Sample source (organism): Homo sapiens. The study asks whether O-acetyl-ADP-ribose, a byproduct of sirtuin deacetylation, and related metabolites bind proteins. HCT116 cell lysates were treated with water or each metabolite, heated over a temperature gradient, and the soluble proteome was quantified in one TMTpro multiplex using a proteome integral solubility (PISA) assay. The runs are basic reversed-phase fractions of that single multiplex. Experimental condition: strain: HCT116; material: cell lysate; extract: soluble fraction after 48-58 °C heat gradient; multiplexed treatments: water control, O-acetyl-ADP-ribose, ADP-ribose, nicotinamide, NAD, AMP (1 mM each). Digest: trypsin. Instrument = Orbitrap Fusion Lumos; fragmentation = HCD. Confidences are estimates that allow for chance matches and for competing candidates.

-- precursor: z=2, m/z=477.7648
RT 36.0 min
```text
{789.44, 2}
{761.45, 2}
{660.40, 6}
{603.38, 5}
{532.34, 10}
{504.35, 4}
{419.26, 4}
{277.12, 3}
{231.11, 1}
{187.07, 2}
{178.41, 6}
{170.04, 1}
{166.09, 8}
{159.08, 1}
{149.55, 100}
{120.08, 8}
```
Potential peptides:
1. [+304.2071]-GGLAGEF: confident, 99%
Mods: a TMTpro tag on the N-terminus | Elemental formula: C37[13C]7H68N8[15N]2O13 | Calculated mass: 953.5143 Da | Error: +0.8 ppm | Share of listed intensity explained: 32% | Cleavages seen: 5 of 6 | Species: Homo sapiens | Measured neutral mass: 953.515 Da | Cleavage: one end was not made by the enzyme
Explained peaks:
mz,ion
166.09,y1
419.26,b2
532.34,b3
603.38,b4
660.40,b5
789.44,b6
277.12,y2-H2O
504.35,a3
761.45,a6
120.08,imm. F